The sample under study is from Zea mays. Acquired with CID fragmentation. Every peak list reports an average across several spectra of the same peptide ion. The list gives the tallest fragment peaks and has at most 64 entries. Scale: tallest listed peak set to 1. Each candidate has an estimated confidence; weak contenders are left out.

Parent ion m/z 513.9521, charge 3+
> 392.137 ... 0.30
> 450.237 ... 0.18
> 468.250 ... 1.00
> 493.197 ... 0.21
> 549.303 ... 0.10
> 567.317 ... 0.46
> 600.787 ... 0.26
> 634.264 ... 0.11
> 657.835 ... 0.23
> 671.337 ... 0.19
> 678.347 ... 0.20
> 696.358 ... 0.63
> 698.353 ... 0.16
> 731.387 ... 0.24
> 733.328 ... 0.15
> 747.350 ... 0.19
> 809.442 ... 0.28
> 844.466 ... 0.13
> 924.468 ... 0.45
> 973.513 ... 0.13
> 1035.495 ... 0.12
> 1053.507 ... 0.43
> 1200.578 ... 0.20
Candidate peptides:
1. LLIFEDLEVPSHK, 0.99
Modifications: none
Elemental formula: C72H114N16O21
Calculated monoisotopic mass: 1538.8344 Da
Matched intensity: 81%
Bonds covered: 7 of 12
Ions assigned:
392.137 → FED internal
450.237 → y4-H2O
468.250 → y4
549.303 → y5-H2O
567.317 → y5
600.787 → y10^2+
678.347 → y6-H2O
696.358 → y6
731.387 → b6
809.442 → y7
844.466 → b7
924.468 → y8
973.513 → b8
1035.495 → y9-H2O
1053.507 → y9
1200.578 → y10